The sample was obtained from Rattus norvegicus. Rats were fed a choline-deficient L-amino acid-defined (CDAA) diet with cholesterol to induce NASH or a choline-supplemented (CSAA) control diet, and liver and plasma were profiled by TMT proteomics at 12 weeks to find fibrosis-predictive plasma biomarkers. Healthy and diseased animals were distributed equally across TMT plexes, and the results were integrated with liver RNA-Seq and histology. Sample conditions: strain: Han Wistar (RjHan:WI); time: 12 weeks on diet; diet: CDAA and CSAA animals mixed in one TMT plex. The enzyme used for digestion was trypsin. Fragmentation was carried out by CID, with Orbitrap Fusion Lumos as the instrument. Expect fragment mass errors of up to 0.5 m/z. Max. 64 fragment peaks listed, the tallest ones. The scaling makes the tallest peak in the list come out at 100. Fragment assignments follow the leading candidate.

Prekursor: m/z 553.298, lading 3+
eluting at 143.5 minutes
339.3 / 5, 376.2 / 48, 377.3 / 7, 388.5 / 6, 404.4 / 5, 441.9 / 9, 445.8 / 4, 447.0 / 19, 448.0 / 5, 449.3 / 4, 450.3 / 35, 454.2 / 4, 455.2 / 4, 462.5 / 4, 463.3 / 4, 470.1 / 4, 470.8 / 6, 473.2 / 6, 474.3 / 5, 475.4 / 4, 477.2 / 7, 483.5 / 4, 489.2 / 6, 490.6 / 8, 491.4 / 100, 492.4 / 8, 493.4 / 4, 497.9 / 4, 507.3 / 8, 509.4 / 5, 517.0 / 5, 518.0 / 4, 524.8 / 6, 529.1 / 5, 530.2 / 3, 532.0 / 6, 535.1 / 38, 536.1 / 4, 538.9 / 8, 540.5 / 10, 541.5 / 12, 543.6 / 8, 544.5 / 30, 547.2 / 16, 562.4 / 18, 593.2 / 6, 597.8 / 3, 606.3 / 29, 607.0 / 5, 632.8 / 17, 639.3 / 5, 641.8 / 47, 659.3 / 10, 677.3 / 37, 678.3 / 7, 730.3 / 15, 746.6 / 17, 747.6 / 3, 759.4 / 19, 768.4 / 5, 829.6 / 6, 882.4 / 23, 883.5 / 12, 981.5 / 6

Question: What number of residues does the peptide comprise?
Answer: Peptide length = 10 residues.

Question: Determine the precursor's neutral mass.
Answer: Computed: 1656.872 Da. Method: (m/z − 1.00728) × 3.

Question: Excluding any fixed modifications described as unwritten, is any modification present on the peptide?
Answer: Yes, list a TMT 6/10/11-plex tag on the N-terminus and a TMT 6/10/11-plex tag on K10.

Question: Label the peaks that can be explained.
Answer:
- 376.2: y1
- 562.4: y3
- 677.3: y4
- 445.8: y6++
- 639.3: b3
- 768.4: b4
- 882.4: b5
- 441.9: b5++
- 981.5: b6
- 491.4: b6++
- 606.3: b8++
- 641.8: b9++
- 659.3: y4-H2O
- 759.4: y5-NH3
- 632.8: b9-H2O++
- 377.3: y1 M+1
- 678.3: y4 M+1
- 883.5: b5 M+1

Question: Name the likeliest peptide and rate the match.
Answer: [TMT6plex]-VYFENVDDAK[TMT6plex] - 99%

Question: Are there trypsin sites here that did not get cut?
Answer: None present.

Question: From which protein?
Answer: Transformer-2 protein homolog beta (Tra2b, P62997), residues 164 to 173.

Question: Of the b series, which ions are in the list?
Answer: b3, b4, b5, b6, b8 and b9.

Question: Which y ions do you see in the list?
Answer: y1, y3, y4 and y6.